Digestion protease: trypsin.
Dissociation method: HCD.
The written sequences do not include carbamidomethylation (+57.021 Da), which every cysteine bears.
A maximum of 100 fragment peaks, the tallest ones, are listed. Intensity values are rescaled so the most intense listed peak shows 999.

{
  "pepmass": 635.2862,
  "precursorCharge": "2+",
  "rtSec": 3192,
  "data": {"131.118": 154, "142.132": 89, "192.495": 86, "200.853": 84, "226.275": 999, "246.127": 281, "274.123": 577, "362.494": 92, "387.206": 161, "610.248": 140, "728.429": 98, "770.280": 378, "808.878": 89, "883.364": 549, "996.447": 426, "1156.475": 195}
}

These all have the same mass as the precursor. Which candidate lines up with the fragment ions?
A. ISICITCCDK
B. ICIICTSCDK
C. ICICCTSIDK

Answer: B
b and y ions matched to peaks: 1 for A, 7 for B and 5 for C.

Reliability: 99%
Annotated peaks:
246.13 → a2
274.12 → b2
387.21 → b3
610.25 → y5
770.28 → y6
883.36 → y7
996.45 → y8
1156.48 → y9